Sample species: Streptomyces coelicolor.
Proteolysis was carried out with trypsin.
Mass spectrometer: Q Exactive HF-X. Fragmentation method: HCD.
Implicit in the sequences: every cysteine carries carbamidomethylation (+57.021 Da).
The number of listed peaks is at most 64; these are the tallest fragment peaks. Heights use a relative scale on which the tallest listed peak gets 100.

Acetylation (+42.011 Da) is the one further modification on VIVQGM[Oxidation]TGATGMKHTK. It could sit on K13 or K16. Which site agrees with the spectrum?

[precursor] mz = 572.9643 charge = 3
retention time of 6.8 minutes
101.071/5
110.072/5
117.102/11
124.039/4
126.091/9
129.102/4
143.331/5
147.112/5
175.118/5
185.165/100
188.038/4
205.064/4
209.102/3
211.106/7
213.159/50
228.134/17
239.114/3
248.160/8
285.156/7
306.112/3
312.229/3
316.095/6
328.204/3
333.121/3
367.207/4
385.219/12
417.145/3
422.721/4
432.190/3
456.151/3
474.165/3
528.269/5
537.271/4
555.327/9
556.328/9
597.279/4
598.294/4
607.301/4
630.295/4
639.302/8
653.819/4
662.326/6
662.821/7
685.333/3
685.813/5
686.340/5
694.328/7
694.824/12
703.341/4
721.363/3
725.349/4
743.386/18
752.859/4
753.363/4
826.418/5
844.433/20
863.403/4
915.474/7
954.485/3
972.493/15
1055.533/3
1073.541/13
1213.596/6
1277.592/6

y1 at 147.112, y2 at 248.160 and y3 at 385.219: consistent with K13, not with K16. The residue carrying it is K13: VIVQGM[Oxidation]TGATGMK[Acetyl]HTK.

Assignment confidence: very strong
Fragment annotation: 147.112: y1, 248.160: y2, 385.219: y3, 555.327: y4, 743.386: y6, 844.433: y7, 422.721: y7^2, 915.474: y8, 972.493: y9, 1073.541: y10, 537.271: y10^2, 1277.592: y12, 639.302: y12^2, 752.859: y14^2, 213.159: b2, 312.229: b3, 129.102: y1-18, 367.207: y3-18, 826.418: y7-18, 954.485: y9-18, 1055.533: y10-18, 528.269: y10-18^2, 1213.596: y12-64, 607.301: y12-64^2, 630.295: y12-18^2, 694.328: y13-18^2, 694.824: y13-17^2, 185.165: a2, 205.064: int(GM[Oxidation]), 228.134: int(VQ), 239.114: int(HT), 285.156: int(VQG), 306.112: int(GM[Oxidation]T), 333.121: int(QGM[Oxidation]), 432.190: int(VQGM[Oxidation]), 101.071: immonium Q, 110.072: immonium H, 126.091: immonium K(ac)-17, 753.363: y14^2 iso1